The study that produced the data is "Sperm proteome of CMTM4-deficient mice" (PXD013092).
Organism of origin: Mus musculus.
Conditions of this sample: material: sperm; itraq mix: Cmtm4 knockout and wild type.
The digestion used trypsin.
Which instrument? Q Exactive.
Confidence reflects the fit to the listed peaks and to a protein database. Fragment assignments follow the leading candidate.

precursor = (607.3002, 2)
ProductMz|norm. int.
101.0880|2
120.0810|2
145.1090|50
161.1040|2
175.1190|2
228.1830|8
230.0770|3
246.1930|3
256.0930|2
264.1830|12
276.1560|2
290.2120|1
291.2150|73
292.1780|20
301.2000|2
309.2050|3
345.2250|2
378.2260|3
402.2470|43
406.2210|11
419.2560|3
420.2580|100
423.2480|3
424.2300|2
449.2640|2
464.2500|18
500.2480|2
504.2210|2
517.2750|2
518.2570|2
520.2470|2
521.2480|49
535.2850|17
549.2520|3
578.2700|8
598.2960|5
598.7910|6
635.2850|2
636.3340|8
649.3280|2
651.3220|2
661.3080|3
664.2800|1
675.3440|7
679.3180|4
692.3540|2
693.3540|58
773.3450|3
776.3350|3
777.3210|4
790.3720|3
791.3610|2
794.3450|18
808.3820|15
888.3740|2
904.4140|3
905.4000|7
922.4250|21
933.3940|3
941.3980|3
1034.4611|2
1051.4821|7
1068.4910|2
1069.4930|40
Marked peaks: y1 (291.2150), y2 (420.2580), y3 (535.2850), y4 (636.3340), y5 (693.3540), y6 (808.3820), y7 (922.4250), b1 (292.1780), b2 (406.2210), b3 (521.2480), b4 (578.2700), b5 (679.3180), b6 (794.3450), y2-18 (402.2470), y3-18 (517.2750), y3-17 (518.2570), y5-18 (675.3440), y6-18 (790.3720), y6-17 (791.3610), y7-18 (904.4140), y7-17 (905.4000), b3-17 (504.2210), b5-18 (661.3080), b6-18 (776.3350), b6-17 (777.3210), a1 (264.1830), a2 (378.2260), a5 (651.3220), parent-18(2+) (598.2960), parent-17(2+) (598.7910), int ND (230.0770), immonium F (120.0810), cleaved tag (145.1090)
Rank 1: (+144.10)-FNDGTDEK(+144.10) [0.99]
PTMs: an iTRAQ 4-plex tag on the N-terminus and an iTRAQ 4-plex tag on K8 | Elemental formula: C46[13C]6H80N12[15N]2O19 | Monoisotopic mass: 1212.5866 Da | Precursor mass error: -0.6 ppm | Intensity explained: 81% | Bond coverage: 7 of 7 | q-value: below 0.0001 | Taxon: Mus musculus | Residues the ladder does not order: none